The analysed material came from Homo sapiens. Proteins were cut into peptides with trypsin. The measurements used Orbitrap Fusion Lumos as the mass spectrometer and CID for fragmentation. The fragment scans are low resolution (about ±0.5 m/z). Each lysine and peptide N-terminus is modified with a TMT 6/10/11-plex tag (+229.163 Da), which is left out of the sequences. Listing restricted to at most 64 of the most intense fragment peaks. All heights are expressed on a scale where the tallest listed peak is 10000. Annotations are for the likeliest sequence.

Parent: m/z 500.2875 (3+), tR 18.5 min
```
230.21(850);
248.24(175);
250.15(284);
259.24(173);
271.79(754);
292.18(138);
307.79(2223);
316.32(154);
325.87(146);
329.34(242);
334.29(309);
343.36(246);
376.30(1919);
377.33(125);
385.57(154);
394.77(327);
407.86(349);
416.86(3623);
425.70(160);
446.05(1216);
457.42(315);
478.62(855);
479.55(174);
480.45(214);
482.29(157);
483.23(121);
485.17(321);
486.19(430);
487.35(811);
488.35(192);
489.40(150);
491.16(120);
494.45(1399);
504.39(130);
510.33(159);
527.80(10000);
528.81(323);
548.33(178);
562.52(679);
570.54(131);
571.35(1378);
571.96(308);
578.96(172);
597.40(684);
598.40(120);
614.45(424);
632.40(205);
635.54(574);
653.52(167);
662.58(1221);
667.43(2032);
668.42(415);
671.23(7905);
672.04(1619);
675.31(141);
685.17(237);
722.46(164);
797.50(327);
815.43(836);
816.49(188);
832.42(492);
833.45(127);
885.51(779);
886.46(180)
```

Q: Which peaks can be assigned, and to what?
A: 376.30 -> y1 +K | 667.43 -> y3 +YQ | 334.29 -> y3^2 | 885.51 -> y4 +W[Dioxidation] | 343.36 -> b1 +I | 614.45 -> b3 +RD | 307.79 -> b3^2 | 832.42 -> b4 +W[Dioxidation] | 416.86 -> b4^2 | 562.52 -> b6^2 +YQ | 487.35 -> y2-17 | 597.40 -> b3-17 | 815.43 -> b4-17 | 407.86 -> b4-18^2 | 494.45 -> precursor-18^3 | 377.33 -> y1 isotope | 488.35 -> y2-17 isotope | 598.40 -> b3-17 isotope | 668.42 -> y3 isotope | 816.49 -> b4-17 isotope | 833.45 -> b4 isotope | 886.46 -> y4 isotope

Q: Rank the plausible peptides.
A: IRDW[Dioxidation]YQK [90%]

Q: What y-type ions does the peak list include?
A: y1, y3 and y4.

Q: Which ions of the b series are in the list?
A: b1, b3, b4 and b6.

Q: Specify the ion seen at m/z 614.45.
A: For m/z 614.45, the assignment is b3: the first 3 residues (IRD), charge 1+.